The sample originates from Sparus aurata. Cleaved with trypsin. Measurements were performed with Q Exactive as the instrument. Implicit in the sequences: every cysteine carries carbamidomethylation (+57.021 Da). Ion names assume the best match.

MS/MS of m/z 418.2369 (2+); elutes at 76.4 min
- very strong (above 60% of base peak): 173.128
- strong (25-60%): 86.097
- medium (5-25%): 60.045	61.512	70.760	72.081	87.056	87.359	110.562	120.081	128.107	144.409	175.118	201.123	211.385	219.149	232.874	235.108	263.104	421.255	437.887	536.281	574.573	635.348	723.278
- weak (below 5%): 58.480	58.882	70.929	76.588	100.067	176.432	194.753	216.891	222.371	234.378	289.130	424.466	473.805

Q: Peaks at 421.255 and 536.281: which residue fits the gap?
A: The peaks are 115.026 apart, matching aspartate (D) with residue mass 115.027.

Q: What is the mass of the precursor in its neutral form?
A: 834.459 Da, obtained as 2 × (m/z − 1.00728).

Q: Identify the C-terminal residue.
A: That is arginine (R).

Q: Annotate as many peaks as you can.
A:
y1: 175.118
y3: 421.255
y4: 536.281
y5: 635.348
b2: 201.123
a1: 60.045
a2: 173.128
int DF-28: 235.108
int DF: 263.104
immonium V: 72.081
immonium L/I: 86.097
immonium F: 120.081

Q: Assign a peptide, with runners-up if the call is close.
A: SIVDFVR
Confidence: 95%

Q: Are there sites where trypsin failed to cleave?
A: No missed cleavages.

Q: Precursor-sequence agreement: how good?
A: From the calculated m/z, 418.2373, an error of -0.8 ppm follows.

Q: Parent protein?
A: Carboxypeptidase A1 (CPA1, A0A671V027), residues 327 to 333.

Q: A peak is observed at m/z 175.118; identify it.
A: Ion y1 is the peak at m/z 175.118: the last residue (R), charge 1+.